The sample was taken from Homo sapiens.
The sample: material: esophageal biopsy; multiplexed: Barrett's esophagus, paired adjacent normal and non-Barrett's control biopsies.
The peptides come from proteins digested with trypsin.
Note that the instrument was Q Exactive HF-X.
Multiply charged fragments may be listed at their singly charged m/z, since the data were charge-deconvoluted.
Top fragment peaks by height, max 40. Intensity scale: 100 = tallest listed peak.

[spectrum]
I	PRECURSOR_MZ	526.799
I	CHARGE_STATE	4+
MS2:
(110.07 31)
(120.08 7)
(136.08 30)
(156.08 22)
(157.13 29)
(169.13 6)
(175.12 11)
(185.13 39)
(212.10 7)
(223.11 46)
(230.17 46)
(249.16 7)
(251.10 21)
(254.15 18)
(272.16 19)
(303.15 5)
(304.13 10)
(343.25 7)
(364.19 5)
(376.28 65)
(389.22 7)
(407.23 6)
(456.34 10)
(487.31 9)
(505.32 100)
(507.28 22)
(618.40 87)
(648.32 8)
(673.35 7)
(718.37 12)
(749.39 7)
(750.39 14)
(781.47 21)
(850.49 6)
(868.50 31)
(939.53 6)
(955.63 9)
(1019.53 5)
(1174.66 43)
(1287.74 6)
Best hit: (+229.16)-YNPNVLPVQC(+57.02)TGK(+229.16)R
Match probability: 0.90
Mods: a TMT 6/10/11-plex tag on the N-terminus, carbamidomethylation on C10 and a TMT 6/10/11-plex tag on K13 | Chemical formula: C87[13C]8H156N24[15N]2O25S | Calculated monoisotopic mass: 2103.1665 Da | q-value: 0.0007 | Organism: Homo sapiens
Fragment annotation:
immonium Y 136.08
y1 175.12
intact tag 230.17
b2 507.28
b4 718.37
y8 1174.66
y9 1287.74